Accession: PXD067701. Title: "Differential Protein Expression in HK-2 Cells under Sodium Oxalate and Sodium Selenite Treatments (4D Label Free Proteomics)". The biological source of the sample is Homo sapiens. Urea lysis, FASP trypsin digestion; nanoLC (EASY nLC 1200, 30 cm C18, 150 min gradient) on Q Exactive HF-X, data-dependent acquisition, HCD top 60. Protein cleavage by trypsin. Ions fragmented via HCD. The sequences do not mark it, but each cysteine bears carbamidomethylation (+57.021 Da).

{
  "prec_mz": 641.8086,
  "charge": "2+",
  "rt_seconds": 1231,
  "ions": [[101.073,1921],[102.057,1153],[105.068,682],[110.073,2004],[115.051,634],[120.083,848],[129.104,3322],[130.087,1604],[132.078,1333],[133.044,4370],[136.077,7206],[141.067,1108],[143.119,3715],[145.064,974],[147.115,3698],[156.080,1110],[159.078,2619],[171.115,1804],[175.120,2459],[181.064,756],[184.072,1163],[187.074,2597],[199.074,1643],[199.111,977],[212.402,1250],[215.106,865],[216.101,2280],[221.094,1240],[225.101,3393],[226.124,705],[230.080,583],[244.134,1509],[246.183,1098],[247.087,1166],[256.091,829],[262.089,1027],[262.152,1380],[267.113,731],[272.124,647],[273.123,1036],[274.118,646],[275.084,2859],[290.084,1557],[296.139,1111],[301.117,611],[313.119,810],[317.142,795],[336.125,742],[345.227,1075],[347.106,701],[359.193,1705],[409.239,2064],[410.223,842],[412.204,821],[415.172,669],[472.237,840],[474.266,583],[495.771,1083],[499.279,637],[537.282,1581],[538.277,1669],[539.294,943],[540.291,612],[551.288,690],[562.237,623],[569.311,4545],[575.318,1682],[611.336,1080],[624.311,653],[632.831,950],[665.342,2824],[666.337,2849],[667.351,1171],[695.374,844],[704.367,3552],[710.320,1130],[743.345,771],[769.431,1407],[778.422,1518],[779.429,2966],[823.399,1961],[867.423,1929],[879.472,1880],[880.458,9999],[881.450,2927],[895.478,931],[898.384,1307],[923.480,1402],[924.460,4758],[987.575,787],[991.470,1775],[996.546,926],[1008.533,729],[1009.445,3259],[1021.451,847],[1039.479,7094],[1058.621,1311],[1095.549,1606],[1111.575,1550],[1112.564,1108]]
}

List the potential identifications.
SGVDGYETEGIR
Confidence: very strong, 99%

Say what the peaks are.
102.057 → imm E
136.077 → imm Y
145.064 → b2
175.120 → y1
226.124 → b3-H2O
244.134 → b3
345.227 → y3
474.266 → y4
575.318 → y5
704.367 → y6
867.423 → y7
924.460 → y8
1021.451 → y9-H2O
1039.479 → y9